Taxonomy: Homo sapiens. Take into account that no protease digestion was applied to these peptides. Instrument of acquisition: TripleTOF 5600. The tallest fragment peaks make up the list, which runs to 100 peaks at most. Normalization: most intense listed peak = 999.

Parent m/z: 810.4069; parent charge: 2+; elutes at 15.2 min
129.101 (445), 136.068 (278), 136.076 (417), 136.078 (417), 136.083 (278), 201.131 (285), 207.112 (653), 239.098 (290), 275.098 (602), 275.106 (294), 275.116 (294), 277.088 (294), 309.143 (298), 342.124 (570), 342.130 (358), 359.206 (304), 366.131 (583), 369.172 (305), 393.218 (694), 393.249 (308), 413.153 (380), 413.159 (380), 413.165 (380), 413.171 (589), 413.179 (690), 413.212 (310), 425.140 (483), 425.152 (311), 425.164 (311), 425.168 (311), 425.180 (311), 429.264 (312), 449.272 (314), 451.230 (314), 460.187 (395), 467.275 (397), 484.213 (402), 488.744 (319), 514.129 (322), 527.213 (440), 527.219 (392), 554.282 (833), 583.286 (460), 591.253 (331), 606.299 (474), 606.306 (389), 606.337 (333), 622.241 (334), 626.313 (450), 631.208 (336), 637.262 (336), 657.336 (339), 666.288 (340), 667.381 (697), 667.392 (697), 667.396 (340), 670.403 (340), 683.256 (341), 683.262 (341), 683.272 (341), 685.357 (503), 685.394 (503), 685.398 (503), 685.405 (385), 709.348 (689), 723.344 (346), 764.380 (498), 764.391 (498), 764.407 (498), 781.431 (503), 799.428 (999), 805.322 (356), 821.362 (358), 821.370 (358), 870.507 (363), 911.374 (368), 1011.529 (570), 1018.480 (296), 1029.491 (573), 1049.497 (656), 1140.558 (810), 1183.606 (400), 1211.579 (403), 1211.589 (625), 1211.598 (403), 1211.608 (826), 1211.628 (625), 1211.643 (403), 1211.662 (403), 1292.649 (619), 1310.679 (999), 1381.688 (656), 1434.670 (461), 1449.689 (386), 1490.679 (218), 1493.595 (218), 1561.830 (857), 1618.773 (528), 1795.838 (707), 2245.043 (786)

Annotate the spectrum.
{"239.098": "y2 +YG", "821.370": "y8", "685.394": "b6", "799.428": "b7 +N", "1011.529": "b9 +PD", "1140.558": "b10 +E", "1211.589": "b11 +A", "606.299": "b11^2", "1310.679": "b12 +V", "1381.688": "b13 +A", "467.275": "b4-H2O", "554.282": "b5-H2O", "667.381": "b6-H2O", "781.431": "b7-H2O", "1292.649": "b12-H2O", "764.380": "b14-NH3^2", "1183.606": "a11", "342.130": "internal PDE", "413.165": "internal PDEA", "136.076": "immonium Y"}

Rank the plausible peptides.
1. ELNKSINPDEAVAYG 99%

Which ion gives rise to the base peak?
The peak at m/z 799.428 is assigned to b7, which represents the first 7 residues (ELNKSIN), charge 1+.

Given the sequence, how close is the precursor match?
The m/z should be 810.3992 in theory, so the error is +9.5 ppm.